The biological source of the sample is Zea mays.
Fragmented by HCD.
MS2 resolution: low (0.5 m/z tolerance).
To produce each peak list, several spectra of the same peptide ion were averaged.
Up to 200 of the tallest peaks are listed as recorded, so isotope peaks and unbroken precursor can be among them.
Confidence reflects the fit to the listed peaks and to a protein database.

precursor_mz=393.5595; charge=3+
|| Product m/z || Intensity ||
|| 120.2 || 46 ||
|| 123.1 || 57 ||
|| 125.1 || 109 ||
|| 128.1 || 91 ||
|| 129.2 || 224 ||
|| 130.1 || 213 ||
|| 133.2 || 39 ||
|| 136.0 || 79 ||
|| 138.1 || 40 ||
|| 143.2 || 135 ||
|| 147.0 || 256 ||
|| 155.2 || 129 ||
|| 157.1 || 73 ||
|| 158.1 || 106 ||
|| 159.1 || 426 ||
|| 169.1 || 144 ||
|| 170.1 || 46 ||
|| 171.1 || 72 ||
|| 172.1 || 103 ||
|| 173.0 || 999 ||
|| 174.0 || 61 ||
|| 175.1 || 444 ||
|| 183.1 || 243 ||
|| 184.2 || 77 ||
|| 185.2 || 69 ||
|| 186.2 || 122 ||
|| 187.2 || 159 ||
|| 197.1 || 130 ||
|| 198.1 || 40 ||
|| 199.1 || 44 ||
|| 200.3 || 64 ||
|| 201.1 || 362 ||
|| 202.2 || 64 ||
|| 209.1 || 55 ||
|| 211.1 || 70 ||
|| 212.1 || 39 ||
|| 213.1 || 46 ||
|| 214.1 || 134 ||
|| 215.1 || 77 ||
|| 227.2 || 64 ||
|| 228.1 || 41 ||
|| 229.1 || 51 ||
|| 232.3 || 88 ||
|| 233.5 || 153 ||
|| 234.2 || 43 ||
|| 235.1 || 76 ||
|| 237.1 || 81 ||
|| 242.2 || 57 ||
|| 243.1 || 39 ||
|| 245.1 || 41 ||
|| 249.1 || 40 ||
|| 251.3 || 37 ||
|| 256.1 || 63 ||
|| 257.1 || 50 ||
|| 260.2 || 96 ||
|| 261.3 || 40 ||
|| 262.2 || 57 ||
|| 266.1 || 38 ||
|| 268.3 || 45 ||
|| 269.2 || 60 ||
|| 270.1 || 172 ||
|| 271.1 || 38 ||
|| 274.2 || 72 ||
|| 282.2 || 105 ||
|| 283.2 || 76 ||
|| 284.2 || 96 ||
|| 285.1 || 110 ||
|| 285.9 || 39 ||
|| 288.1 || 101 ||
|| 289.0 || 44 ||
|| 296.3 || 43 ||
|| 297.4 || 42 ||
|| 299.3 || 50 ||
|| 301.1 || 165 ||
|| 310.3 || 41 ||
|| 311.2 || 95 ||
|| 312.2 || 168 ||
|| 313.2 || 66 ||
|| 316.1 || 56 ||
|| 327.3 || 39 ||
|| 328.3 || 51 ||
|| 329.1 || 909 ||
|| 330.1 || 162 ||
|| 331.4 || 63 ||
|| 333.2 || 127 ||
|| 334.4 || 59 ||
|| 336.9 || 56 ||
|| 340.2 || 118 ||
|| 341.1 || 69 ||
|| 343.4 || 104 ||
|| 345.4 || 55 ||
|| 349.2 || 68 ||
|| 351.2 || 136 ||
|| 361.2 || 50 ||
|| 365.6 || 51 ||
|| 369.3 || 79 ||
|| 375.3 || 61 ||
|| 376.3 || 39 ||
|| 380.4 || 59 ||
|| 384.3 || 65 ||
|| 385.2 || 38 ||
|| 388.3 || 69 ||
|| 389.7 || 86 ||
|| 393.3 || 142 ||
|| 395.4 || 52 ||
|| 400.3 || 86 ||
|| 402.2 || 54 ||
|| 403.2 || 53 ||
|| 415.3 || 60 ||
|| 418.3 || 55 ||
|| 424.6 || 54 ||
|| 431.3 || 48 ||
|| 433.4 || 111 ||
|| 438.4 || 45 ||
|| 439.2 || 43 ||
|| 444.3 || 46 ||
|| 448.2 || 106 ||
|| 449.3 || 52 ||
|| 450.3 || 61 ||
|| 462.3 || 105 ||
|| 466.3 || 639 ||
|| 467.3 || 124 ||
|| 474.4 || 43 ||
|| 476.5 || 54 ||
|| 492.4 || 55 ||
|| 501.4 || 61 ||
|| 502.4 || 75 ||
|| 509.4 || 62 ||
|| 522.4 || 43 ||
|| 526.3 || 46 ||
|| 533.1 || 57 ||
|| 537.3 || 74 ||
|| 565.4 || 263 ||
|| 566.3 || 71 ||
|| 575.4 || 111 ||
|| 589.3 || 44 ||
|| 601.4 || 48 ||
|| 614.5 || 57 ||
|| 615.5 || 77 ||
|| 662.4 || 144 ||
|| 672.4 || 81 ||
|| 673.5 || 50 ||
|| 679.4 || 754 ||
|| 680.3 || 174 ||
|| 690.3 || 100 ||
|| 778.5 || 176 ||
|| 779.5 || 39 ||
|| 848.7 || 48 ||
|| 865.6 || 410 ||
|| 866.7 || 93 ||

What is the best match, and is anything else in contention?
#1 LSLSVNVHPGR: 99%

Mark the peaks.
{"175.1": "y1", "232.3": "y2", "329.1": "y3", "466.3": "y4", "565.4": "y5", "679.4": "y6", "340.2": "y6²⁺", "778.5": "y7", "389.7": "y7²⁺", "865.6": "y8", "433.4": "y8²⁺", "201.1": "b2", "614.5": "b6", "214.1": "y2-H2O", "311.2": "y3-H2O", "312.2": "y3-NH3", "448.2": "y4-H2O", "183.1": "b2-H2O", "173.0": "a2", "467.3": "y4 M+1", "566.3": "y5 M+1", "680.3": "y6 M+1", "779.5": "y7 M+1", "866.7": "y8 M+1"}